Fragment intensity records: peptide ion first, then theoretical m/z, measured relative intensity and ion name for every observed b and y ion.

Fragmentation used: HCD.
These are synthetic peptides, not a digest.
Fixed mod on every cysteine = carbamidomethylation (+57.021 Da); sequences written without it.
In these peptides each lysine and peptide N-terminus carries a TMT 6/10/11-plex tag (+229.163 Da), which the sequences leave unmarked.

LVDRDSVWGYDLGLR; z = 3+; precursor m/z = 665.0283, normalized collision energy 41
- 175.119 | 0.62 = y1
- 287.171 | 0.02 = y5++
- 288.203 | 0.04 = y2
- 343.254 | 0.18 = b1
- 345.224 | 0.10 = y3
- 357.229 | 0.06 = b4++
- 414.742 | 0.22 = b5++
- 442.323 | 0.14 = b2
- 458.309 | 1.00 = y4
- 507.793 | 0.05 = b7++
- 557.350 | 0.26 = b3
- 573.336 | 0.11 = y5
- 600.832 | 0.07 = b8++
- 629.343 | 0.20 = b9++
- 710.875 | 0.09 = b10++
- 713.451 | 0.01 = b4
- 718.868 | 0.13 = y12++
- 736.399 | 0.08 = y6
- 768.388 | 0.64 = b11++
- 776.381 | 0.03 = y13++
- 793.420 | 0.34 = y7
- 824.930 | 0.03 = b12++
- 825.915 | 0.03 = y14++
- 828.478 | 0.03 = b5
- 853.441 | 0.10 = b13++
- 915.510 | 0.02 = b6
- 979.500 | 0.29 = y8
- 1014.578 | 0.03 = b7
- 1078.568 | 0.05 = y9
- 1165.600 | 0.09 = y10
- 1257.679 | 0.02 = b9
- 1280.627 | 0.05 = y11
- 1535.769 | 0.02 = b11

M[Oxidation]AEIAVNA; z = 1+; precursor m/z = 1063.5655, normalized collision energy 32
- 204.098 | 0.05 = y2
- 303.166 | 0.02 = y3
- 374.203 | 0.02 = y4
- 377.206 | 0.33 = b1
- 448.243 | 0.19 = b2
- 577.285 | 0.96 = b3
- 687.367 | 0.01 = y7
- 690.369 | 0.79 = b4
- 761.406 | 1.00 = b5
- 860.475 | 0.49 = b6
- 974.518 | 0.16 = b7

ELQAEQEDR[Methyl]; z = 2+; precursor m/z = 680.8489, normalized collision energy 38
- 189.135 | 1.00 = y1
- 304.162 | 0.36 = y2
- 359.213 | 0.53 = b1
- 472.297 | 0.24 = b2
- 561.263 | 0.13 = y4
- 600.355 | 0.37 = b3
- 671.393 | 0.27 = b4
- 690.305 | 0.04 = y5
- 761.342 | 0.14 = y6
- 800.435 | 0.28 = b5
- 889.401 | 0.08 = y7
- 928.494 | 0.11 = b6
- 1002.485 | 0.26 = y8
- 1057.536 | 0.08 = b7
- 1172.563 | 0.20 = b8

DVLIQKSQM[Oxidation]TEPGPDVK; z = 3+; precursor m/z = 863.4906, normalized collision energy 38
- 344.216 | 0.08 = y4++
- 345.197 | 0.59 = b1
- 372.726 | 0.03 = y5++
- 376.276 | 0.56 = y1
- 421.253 | 0.15 = y6++
- 444.266 | 0.41 = b2
- 475.344 | 0.97 = y2
- 557.350 | 0.49 = b3
- 578.379 | 0.18 = b6++
- 590.371 | 0.33 = y3
- 621.895 | 0.15 = b7++
- 670.434 | 0.28 = b4
- 685.924 | 0.26 = b8++
- 687.424 | 0.26 = y4
- 744.445 | 0.21 = y5
- 759.442 | 0.05 = b9++
- 798.492 | 0.15 = b5
- 809.966 | 0.03 = b10++
- 841.498 | 1.00 = y6
- 874.487 | 0.08 = b11++
- 970.541 | 0.10 = y7
- 1071.588 | 0.05 = y8

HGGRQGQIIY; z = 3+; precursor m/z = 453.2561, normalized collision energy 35
- 182.081 | 0.16 = y1
- 295.165 | 0.02 = y2
- 319.190 | 0.01 = b4++
- 367.229 | 0.02 = b1
- 411.730 | 0.07 = b6++
- 467.759 | 0.02 = y8++
- 475.760 | 1.00 = b7++
- 532.302 | 0.28 = b8++
- 588.844 | 0.03 = b9++
- 950.512 | 0.02 = b7

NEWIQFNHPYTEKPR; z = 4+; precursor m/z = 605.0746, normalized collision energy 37
- 175.119 | 0.06 = y1
- 272.172 | 0.05 = y2
- 315.218 | 0.04 = y3++
- 344.213 | 0.05 = b1
- 373.884 | 0.02 = y7+++
- 419.570 | 0.03 = y8+++
- 430.264 | 0.04 = y5++
- 457.584 | 0.02 = y9+++
- 473.256 | 0.35 = b2
- 506.607 | 0.01 = y10+++
- 511.795 | 0.08 = y6++
- 560.322 | 1.00 = y7++
- 628.851 | 0.10 = y8++
- 629.430 | 0.02 = y3
- 649.828 | 0.02 = b8++
- 659.335 | 0.49 = b3
- 685.873 | 0.09 = y9++
- 748.393 | 0.01 = b14+++
- 758.472 | 0.01 = y4
- 759.407 | 0.14 = y10++
- 772.419 | 0.24 = b4
- 823.436 | 0.07 = y11++
- 859.520 | 0.05 = y5
- 879.978 | 0.02 = y12++
- 900.478 | 0.18 = b5
- 1022.583 | 0.05 = y6
- 1047.546 | 0.04 = b6
- 1119.636 | 0.23 = y7
- 1161.589 | 0.09 = b7

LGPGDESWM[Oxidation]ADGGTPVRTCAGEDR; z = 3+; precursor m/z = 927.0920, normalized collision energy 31
- 175.119 | 0.22 = y1
- 290.146 | 0.16 = y2
- 343.254 | 0.13 = b1
- 400.276 | 0.08 = b2
- 547.247 | 0.01 = y5
- 580.777 | 0.06 = y10++
- 669.377 | 0.16 = b5
- 688.323 | 1.00 = y13++
- 707.278 | 0.02 = y6
- 745.836 | 0.03 = y14++
- 781.355 | 0.02 = y15++
- 798.419 | 0.05 = b6
- 808.325 | 0.03 = y7
- 885.452 | 0.07 = b7
- 986.475 | 0.02 = b17++
- 991.428 | 0.04 = y18++
- 1055.949 | 0.11 = y19++
- 1071.531 | 0.04 = b8
- 1190.500 | 0.04 = y22++
- 1218.566 | 0.01 = b9
- 1219.011 | 0.10 = y23++
- 1245.565 | 0.09 = b22++
- 1289.603 | 0.02 = b10
- 1303.078 | 0.11 = b23++
- 1375.638 | 0.02 = y13
- 1404.630 | 0.17 = b11
- 1619.721 | 0.01 = b14

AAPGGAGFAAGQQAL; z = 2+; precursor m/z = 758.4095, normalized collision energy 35
- 132.102 | 0.14 = y1
- 203.139 | 0.05 = y2
- 301.207 | 0.26 = b1
- 331.198 | 0.06 = y3
- 372.244 | 0.70 = b2
- 469.297 | 0.02 = b3
- 526.319 | 0.07 = b4
- 583.340 | 0.17 = b5
- 654.377 | 0.22 = b6
- 711.399 | 1.00 = b7
- 858.467 | 0.39 = b8
- 929.504 | 0.38 = b9
- 1000.541 | 0.22 = b10
- 1057.563 | 0.12 = b11
- 1185.621 | 0.06 = b12

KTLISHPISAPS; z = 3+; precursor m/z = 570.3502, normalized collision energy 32
- 106.050 | 0.01 = y1
- 203.103 | 0.53 = y2
- 274.140 | 0.04 = y3
- 294.218 | 0.02 = b1++
- 344.742 | 0.01 = b2++
- 401.284 | 0.03 = b3++
- 457.826 | 0.06 = b4++
- 501.342 | 0.27 = b5++
- 569.871 | 1.00 = b6++
- 571.309 | 0.02 = y6
- 587.428 | 0.01 = b1
- 618.397 | 0.04 = b7++
- 674.939 | 0.10 = b8++
- 718.456 | 0.08 = b9++
- 753.974 | 0.06 = b10++
- 801.560 | 0.02 = b3
- 914.644 | 0.03 = b4
- 1001.676 | 0.07 = b5
- 1138.735 | 0.04 = b6

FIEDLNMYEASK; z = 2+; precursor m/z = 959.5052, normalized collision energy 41
- 376.276 | 0.27 = y1
- 377.239 | 0.89 = b1
- 463.308 | 0.30 = y2
- 490.323 | 0.30 = b2
- 534.345 | 0.32 = y3
- 619.365 | 0.24 = b3
- 663.387 | 0.16 = y4
- 734.392 | 1.00 = b4
- 826.451 | 0.13 = y5
- 847.476 | 0.19 = b5
- 957.491 | 0.08 = y6
- 961.519 | 0.36 = b6
- 1071.534 | 0.05 = y7
- 1092.560 | 0.10 = b7
- 1184.618 | 0.05 = y8
- 1255.623 | 0.04 = b8
- 1299.645 | 0.02 = y9
- 1384.666 | 0.04 = b9
- 1428.688 | 0.02 = y10

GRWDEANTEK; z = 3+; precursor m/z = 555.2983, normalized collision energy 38
- 222.150 | 0.10 = b2++
- 372.703 | 1.00 = b4++
- 376.276 | 0.38 = y1
- 437.224 | 0.16 = b5++
- 443.293 | 0.03 = b2
- 472.743 | 0.07 = b6++
- 505.318 | 0.30 = y2
- 529.764 | 0.13 = b7++
- 580.288 | 0.05 = b8++
- 606.366 | 0.23 = y3
- 644.810 | 0.13 = b9++
- 720.409 | 0.15 = y4
- 744.399 | 0.07 = b4
- 791.446 | 0.13 = y5
- 873.442 | 0.05 = b5
- 920.489 | 0.17 = y6
- 1288.612 | 0.03 = b9